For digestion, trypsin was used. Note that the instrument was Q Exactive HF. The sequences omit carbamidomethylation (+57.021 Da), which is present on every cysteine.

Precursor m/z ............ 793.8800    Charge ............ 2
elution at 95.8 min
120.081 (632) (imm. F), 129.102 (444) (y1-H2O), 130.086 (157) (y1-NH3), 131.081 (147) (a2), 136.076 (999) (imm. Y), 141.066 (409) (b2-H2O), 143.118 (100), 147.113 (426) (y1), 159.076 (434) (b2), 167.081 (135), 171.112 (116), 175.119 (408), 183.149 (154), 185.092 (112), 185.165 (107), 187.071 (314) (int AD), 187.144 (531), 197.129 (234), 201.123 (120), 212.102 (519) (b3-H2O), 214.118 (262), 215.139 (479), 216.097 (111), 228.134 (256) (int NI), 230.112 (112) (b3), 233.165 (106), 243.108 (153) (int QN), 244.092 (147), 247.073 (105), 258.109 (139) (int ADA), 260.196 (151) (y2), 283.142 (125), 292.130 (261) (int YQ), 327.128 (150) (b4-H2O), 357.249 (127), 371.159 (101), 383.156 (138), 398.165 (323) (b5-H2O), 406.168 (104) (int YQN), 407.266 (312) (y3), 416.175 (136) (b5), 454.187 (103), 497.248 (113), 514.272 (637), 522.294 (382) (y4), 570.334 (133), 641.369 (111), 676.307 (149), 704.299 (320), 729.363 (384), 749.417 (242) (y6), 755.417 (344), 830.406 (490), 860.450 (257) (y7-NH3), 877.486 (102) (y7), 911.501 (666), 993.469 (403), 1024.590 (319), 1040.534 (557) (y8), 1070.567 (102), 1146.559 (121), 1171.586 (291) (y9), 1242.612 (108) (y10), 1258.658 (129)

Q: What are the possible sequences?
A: GTADAMYQNIDFLK
P(correct): 99%

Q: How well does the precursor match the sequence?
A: The mass error is +0.5 ppm, as the calculated m/z is 793.8796.

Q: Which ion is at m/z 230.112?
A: The signal at m/z 230.112 is annotated b3: the first 3 residues (GTA), charge 1+.

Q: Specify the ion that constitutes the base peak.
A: The signal at m/z 136.076 corresponds to imm. Y, namely the immonium ion of tyrosine.

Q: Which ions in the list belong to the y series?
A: y1, y2, y3, y4, y6, y7, y8, y9 and y10.